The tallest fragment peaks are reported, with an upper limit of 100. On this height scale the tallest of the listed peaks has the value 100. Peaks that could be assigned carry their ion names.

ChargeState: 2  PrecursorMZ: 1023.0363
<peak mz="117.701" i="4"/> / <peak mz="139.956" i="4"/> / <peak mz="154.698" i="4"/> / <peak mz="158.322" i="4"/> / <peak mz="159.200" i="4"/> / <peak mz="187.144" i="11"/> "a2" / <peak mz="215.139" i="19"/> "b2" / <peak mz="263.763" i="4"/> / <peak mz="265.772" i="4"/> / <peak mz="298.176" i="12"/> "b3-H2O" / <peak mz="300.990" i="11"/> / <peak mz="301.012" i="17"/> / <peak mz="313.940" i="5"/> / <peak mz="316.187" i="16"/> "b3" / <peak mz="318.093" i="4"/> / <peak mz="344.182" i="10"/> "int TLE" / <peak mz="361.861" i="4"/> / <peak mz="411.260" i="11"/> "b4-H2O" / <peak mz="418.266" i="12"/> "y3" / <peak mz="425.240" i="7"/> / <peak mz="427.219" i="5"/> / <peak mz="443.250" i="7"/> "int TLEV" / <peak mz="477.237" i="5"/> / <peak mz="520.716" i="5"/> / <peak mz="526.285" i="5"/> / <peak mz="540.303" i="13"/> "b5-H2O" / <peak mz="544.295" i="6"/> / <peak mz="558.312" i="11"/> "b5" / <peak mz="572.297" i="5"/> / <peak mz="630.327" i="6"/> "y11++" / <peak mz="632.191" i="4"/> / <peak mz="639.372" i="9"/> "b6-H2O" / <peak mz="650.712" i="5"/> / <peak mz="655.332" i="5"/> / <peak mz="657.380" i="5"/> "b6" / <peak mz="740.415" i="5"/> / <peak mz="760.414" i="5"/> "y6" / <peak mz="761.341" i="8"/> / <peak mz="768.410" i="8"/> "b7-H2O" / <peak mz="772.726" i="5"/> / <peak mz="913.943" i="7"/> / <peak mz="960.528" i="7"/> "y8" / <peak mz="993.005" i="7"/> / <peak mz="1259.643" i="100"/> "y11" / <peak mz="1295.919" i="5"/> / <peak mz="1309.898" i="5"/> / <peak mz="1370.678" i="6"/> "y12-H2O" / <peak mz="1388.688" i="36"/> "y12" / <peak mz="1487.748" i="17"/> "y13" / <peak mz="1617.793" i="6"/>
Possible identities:
- TITLEVEPSDSIENVK[+72.0211]AK: about even

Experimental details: Species sampled: Frankliniella sp. BIOUG14947-G11. The sample: material: whole insect; extract: anti-lactyllysine immunoaffinity enrichment. Protease used: trypsin. MS2 spectra: HCD, acquired on Q Exactive HF.